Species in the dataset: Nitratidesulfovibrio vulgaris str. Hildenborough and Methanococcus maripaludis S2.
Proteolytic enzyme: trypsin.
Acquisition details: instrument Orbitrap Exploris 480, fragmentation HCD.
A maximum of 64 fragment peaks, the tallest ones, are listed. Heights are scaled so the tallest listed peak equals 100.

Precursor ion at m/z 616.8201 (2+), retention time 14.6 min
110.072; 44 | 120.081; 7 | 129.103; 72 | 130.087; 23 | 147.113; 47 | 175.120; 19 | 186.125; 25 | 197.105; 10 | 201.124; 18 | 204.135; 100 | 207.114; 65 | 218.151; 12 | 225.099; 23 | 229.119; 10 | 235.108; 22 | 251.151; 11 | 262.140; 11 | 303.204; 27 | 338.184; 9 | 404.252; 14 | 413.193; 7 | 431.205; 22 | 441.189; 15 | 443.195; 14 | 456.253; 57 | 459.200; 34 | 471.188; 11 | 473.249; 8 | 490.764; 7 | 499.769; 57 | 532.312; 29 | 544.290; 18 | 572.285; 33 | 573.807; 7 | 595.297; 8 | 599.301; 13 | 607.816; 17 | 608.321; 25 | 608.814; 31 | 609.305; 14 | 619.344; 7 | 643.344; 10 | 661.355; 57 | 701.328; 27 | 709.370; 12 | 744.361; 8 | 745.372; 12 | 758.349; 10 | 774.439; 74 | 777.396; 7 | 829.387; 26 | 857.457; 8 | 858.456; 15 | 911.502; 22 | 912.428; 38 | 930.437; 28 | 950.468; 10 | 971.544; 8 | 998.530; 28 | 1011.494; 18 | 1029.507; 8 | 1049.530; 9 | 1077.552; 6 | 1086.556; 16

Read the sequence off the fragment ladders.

For precursor m/z 616.8201 and charge 2+: neutral mass 1231.626 Da.

Start at 19.018 (water plus a proton) and follow the y series from the C-terminus:
y1 147.113: +128.095 = K
y2 204.135: +57.022 = G
y3 303.204: +99.069 = V
y4 404.252: +101.048 = T
y? 532.312: +128.060 = possibly Q, or A + G
y? 661.355: +129.043 = E
y? 774.439: +113.084 = L/I
y? 911.502: +137.063 = H
y? 998.530: +87.028 = S
Between the last y ion and the whole peptide (MH+): 234.10 = possibly A + Y, or F + S, or H + P

b series, read from the N-terminus, starting from a proton (1.007):
b2 235.108: +234.101 = possibly A + Y, or F + S, or H + P
b4 459.200: +224.092 = possibly H + S
b5 572.285: +113.085 = L/I
b6 701.328: +129.043 = E
b7 758.349: +57.021 = G
b8 829.387: +71.038 = A
b9 930.437: +101.050 = T
b10 1029.507: +99.070 = V
From the last b ion to the whole peptide (MH+ - H2O): 185.12 = possibly G + K

Sequence with mass gaps: (234.101 Da)SHLEGATVGK. Read L as L or I.

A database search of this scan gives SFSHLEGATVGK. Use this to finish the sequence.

SF weighs 234.100, for the gap of 234.101.
Peptide mass: 1231.620 Da (calculated).

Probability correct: 99%
Matched peaks: H immonium (110.072); F immonium (120.081); y1-H2O (129.103); y1-NH3 (130.087); y1 (147.113); y2-H2O (186.125); internal SH-CO (197.105); internal TV (201.124); y2 (204.135); a2 (207.114); internal SH (225.099); b2 (235.108); internal HL (251.151); y3 (303.204); internal SHL (338.184); y4 (404.252); a4 (431.205); b4-H2O (441.189); y9^2+ (456.253); b4 (459.200); y10-H2O^2+ (490.764); y10^2+ (499.769); y6 (532.312); a5 (544.290); b5 (572.285); p-H2O^2+ (607.816); p-H2O^2+ iso1 (608.321); y7-H2O (643.344); y7 (661.355); b6 (701.328); b7 (758.349); y8 (774.439); b8 (829.387); y9 (911.502); b9-H2O (912.428); b9 (930.437); y10 (998.530); b10-H2O (1011.494); b10 (1029.507)